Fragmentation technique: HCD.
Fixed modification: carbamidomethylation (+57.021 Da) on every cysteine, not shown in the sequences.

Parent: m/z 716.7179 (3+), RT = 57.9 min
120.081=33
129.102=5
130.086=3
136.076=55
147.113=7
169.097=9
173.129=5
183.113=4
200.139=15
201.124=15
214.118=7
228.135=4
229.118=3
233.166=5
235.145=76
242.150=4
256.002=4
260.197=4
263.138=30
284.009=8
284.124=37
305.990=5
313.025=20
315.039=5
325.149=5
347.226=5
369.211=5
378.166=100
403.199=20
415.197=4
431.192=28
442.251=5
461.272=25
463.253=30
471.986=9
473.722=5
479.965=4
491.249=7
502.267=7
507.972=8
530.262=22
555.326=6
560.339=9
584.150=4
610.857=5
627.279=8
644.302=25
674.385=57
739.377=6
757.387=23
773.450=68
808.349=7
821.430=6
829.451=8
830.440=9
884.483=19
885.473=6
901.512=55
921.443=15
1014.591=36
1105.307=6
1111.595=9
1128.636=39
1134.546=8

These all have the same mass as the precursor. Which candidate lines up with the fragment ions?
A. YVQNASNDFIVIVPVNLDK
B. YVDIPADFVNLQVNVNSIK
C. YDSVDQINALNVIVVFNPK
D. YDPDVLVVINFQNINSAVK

Candidate B. Count the b and y ions that match: 2 for A, 16 for B, 1 for C and 1 for D.

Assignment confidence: very strong
Fragment assignments: 120.08 imm(F); 129.10 y1-H2O; 130.09 y1-NH3; 136.08 imm(Y); 147.11 y1; 169.10 PA internal; 173.13 SI-CO internal; 183.11 SI-H2O internal; 200.14 NL-CO internal; 201.12 SI internal; 214.12 VN internal; 228.14 NL internal; 229.12 DI internal; 235.15 a2; 242.15 LQ internal; 260.20 y2; 263.14 b2; 284.12 PAD internal; 347.23 y3; 378.17 b3; 415.20 NVNS internal; 431.19 PADF internal; 442.25 y8-H2O++; 461.27 y4; 463.25 a4; 491.25 b4; 530.26 PADFV internal; 560.34 y5; 644.30 PADFVN internal; 674.39 y6; 773.45 y7; 829.45 y15++; 884.48 y8-NH3; 901.51 y8; 921.44 b8; 1014.59 y9; 1128.64 y10; 1134.55 b10